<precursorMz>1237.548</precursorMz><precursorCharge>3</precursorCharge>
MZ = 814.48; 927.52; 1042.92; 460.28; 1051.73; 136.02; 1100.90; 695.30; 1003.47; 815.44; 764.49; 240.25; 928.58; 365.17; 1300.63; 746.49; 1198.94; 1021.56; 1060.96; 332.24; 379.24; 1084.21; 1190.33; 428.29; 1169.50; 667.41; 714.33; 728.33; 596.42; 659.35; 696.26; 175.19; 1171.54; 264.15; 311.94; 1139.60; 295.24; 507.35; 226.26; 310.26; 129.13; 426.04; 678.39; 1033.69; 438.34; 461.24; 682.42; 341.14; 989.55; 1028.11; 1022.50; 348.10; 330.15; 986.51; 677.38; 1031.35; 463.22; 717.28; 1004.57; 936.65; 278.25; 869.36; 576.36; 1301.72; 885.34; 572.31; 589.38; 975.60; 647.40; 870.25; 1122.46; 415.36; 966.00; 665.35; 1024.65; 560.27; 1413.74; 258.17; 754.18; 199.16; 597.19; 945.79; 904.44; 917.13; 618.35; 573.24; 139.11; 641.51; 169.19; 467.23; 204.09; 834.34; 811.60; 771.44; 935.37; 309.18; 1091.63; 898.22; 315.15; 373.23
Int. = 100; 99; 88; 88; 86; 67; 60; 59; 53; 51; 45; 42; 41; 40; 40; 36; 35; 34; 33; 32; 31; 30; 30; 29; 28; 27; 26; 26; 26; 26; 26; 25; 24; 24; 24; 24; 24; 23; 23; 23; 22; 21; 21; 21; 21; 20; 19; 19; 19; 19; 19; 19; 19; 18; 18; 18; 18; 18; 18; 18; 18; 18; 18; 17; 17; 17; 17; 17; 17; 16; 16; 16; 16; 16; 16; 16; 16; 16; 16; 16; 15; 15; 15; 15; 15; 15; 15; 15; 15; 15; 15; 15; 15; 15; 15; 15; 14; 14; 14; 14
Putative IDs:
1. EKS[Phospho]PPDQSAVPNT[Phospho]PPST[Phospho]PVKLEEDLPQEPTSR (60%)
2. EKS[Phospho]PPDQSAVPNT[Phospho]PPS[Phospho]TPVKLEEDLPQEPTSR (15%)
3. EKSPPDQS[Phospho]AVPNT[Phospho]PPST[Phospho]PVKLEEDLPQEPTSR (15%)
From protein: Alpha-adducin (Add1, Q9QYC0)
Protein's organism: Mus musculus
Measured neutral mass: 3709.622 Da
Assignments, assuming the first: y1 175.19 | y4 460.28 | y5 589.38 | y5²⁺ 295.24 | y7 814.48 | y8 927.52 | y10 1171.54 | y11 1300.63 | y12 1413.74 | y13²⁺ 771.44 | y17²⁺ 1003.47 | b2 258.17 | b5²⁺ 310.26 | y5-NH3 572.31 | b10-H3PO4 1021.56 | a7 834.34 | b10²⁺ or b11-H3PO4²⁺ 560.27 | y6 or b6-NH3 717.28 | y19-H3PO4²⁺ or y18²⁺ 1051.73 | y19²⁺ or b20-H3PO4²⁺ 1100.90 | y4+i 461.24 | y7+i 815.44 | y8+i 928.58 | b10-H3PO4+i 1022.50 | y11+i 1301.72

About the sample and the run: The sample under study is from Mus musculus. Recorded on Orbitrap Fusion Lumos. Fragment masses are of low resolution, good to about 0.5 m/z.